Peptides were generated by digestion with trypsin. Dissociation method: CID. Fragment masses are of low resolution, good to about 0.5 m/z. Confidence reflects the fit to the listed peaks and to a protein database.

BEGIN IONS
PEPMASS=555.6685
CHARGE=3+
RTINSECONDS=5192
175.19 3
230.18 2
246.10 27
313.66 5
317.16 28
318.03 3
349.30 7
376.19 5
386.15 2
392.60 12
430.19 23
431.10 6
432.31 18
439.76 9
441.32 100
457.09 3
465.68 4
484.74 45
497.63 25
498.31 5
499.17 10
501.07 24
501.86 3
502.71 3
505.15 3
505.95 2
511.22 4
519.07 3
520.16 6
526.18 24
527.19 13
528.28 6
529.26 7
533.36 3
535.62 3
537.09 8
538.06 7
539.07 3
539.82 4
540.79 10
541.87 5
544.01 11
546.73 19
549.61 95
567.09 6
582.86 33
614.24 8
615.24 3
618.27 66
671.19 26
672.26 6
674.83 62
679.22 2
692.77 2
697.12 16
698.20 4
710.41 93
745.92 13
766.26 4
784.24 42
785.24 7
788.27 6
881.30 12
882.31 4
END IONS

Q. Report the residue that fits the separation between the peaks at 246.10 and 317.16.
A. They sit 71.06 apart, and that matches alanine (A) (residue mass 71.04).

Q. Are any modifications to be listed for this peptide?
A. Yes. To report: a TMT 6/10/11-plex tag on the N-terminus.

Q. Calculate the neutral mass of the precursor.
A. With 1.00728 as the proton mass, (m/z − 1.00728) × 3 = 1663.984 Da.

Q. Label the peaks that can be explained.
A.
* 246.10 = y2
* 317.16 = y3
* 386.15 = a2
* 392.60 = y8^2
* 430.19 = y4
* 431.10 = y4+i
* 432.31 = b7-18^2 or y9-18^2
* 441.32 = y9^2 or b7^2
* 484.74 = y10^2
* 497.63 = b8^2
* 501.07 = y5
* 520.16 = y11^2
* 526.18 = b9^2
* 529.26 = b3
* 549.61 = precursor-18^3
* 582.86 = b10^2
* 614.24 = y6
* 615.24 = y6+i
* 618.27 = b11^2
* 671.19 = y7
* 672.26 = y7+i
* 674.83 = b12^2
* 679.22 = b5-18
* 697.12 = b5
* 698.20 = b5+i
* 710.41 = b13^2
* 745.92 = b14^2
* 784.24 = b6 or y8
* 881.30 = b7 or y9

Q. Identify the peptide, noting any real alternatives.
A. (tmt)-ALDPASPLGLALAAR
Match confidence: very strong, 99%

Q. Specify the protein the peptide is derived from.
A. SH3 and multiple ankyrin repeat domains protein 1 (Shank1, D3YZU1), residues 1350 to 1364.

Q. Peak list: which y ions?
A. y2, y3, y4, y5, y6, y7, y8, y10 and y11.

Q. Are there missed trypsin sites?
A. It has none.